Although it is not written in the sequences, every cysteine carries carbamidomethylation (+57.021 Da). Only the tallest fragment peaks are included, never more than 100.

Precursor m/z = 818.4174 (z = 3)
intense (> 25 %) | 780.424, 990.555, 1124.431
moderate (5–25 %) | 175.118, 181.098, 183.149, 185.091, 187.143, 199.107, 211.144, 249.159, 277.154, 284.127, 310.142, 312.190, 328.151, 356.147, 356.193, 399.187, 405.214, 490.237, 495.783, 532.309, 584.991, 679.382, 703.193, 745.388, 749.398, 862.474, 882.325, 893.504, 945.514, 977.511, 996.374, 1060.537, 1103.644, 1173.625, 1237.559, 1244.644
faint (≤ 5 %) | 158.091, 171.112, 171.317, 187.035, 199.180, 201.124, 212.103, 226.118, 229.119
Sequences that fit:
- YLQSDCDNQLIIPITFSQAVK - high
Modifications: only the fixed ones
Formula: C109H173N27O35S
Mass error: -0.2 ppm
Share of listed intensity explained: 54%
Bonds covered: 11 of 20
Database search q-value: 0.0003
Precursor neutral mass: 2452.230 Da
Residues whose order the peaks leave open: Y1-L2, S4-D7, S17-K21
Identified fragments:
171.112 → internal AV
183.149 → internal IP-CO
211.144 → internal IP
249.159 → a2+
277.154 → b2+
312.190 → internal PIT
356.193 → internal NQL
405.214 → b3+
495.783 → y9++
532.309 → y5+
679.382 → y6+
780.424 → y7+
882.325 → b7+
893.504 → y8+
990.555 → y9+
996.374 → b8+
1103.644 → y10+
1124.431 → b9+

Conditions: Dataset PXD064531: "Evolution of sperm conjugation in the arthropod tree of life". The sample: organism: Cuerna striata; material: spermatostyles (pooled from several males); extract: SDS-PAGE gel slice, in-gel tryptic digest; fraction: gel slice 3. Proteolytic enzyme: trypsin. The mass spectrometer used for acquisition was Orbitrap Fusion Lumos.